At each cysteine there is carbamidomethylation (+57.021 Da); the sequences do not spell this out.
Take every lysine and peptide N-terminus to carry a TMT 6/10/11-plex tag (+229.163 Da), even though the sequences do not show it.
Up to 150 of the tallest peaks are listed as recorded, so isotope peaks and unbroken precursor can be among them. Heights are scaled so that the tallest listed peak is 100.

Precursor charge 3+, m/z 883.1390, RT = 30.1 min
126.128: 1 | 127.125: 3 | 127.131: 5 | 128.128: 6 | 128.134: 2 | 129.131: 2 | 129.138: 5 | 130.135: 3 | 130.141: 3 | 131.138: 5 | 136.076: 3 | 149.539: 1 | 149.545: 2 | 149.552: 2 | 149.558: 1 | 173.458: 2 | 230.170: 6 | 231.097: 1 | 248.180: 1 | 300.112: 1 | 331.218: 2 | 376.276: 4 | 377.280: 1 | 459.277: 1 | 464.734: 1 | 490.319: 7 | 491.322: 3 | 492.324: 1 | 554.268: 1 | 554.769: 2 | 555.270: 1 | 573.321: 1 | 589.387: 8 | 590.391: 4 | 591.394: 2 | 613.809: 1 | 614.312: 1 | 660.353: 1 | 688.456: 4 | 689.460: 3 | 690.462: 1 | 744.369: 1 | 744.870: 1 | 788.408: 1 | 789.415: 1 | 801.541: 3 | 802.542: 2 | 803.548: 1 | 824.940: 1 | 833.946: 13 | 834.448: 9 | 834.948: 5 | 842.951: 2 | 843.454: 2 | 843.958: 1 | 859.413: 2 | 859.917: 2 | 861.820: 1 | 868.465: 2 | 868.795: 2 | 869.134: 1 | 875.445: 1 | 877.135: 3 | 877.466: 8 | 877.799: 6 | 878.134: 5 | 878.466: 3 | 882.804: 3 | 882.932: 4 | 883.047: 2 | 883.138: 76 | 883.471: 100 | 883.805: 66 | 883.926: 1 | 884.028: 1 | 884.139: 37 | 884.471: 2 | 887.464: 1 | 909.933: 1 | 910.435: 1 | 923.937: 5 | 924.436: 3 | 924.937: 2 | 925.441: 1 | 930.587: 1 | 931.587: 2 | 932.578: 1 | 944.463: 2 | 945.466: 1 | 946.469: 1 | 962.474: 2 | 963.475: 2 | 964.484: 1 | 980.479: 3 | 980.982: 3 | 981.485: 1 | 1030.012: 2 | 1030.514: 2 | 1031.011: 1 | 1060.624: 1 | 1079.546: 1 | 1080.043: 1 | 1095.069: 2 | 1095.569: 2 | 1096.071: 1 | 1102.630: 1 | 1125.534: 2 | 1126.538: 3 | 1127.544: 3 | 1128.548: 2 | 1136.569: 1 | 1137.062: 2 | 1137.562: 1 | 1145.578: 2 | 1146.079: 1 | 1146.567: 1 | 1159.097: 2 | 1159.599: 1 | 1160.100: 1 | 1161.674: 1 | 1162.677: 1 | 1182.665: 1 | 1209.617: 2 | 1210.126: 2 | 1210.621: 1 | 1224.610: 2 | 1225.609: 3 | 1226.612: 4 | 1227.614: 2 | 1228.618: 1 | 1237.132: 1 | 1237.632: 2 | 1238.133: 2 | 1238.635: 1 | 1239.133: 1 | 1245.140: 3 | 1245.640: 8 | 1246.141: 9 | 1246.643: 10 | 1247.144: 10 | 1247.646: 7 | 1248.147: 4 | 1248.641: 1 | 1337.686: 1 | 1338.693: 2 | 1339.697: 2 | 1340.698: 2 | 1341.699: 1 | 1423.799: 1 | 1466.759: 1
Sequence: TQGGSQSSYVLQTEELVVNK and a sodium ion in place of a proton (+21.982 Da), position not fixed by the fragments
Estimated confidence: probable
Taxon: Homo sapiens
Observed mass: 2646.395 Da
Fragment matches: 126.128 = tag reporter; 127.125 = tag reporter; 127.131 = tag reporter; 128.128 = tag reporter; 128.134 = tag reporter; 129.131 = tag reporter; 129.138 = tag reporter; 130.135 = tag reporter; 130.141 = tag reporter; 131.138 = tag reporter; 136.076 = immonium Y; 230.170 = whole tag; 331.218 = b1; 376.276 = y1; 377.280 = y1 isotope; 459.277 = b2; 490.319 = y2; 491.322 = y2 isotope; 492.324 = y2 2nd isotope; 573.321 = b4; 589.387 = y3; 590.391 = y3 isotope; 591.394 = y3 2nd isotope; 660.353 = b5; 688.456 = y4; 689.460 = y4 isotope; 690.462 = y4 2nd isotope; 788.408 = b6; 789.415 = b6 isotope; 801.541 = y5; 802.542 = y5 isotope; 803.548 = y5 2nd isotope; 875.445 = b7; 877.135 = parent-H2O+++; 877.466 = parent-NH3+++; 877.799 = parent-NH3+++ isotope; 878.134 = parent-NH3+++ 2nd isotope; 878.466 = parent-NH3+++ 3rd isotope; 883.138 = parent+++; 883.471 = parent+++ isotope; 883.805 = parent+++ 2nd isotope; 884.139 = parent+++ 3rd isotope; 930.587 = y6; 931.587 = y6 isotope; 944.463 = b8-H2O; 945.466 = b8-H2O isotope; 946.469 = b8-H2O 2nd isotope; 962.474 = b8; 963.475 = b8 isotope; 964.484 = b8 2nd isotope; 1095.069 = y18++; 1095.569 = y18++ isotope; 1096.071 = y18++ 2nd isotope; 1125.534 = b9; 1159.097 = y19++; 1159.599 = y19++ isotope; 1160.100 = y19++ 2nd isotope; 1182.665 = y8; 1224.610 = b10; 1337.686 = b11; 1423.799 = y10

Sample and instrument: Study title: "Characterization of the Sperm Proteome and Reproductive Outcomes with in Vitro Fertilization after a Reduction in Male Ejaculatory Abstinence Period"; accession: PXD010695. Source organism: Homo sapiens. The sample: material: sperm from semen; clinical group: normal. Proteolytic enzyme: trypsin. Fragmentation: HCD; instrument: Orbitrap Fusion.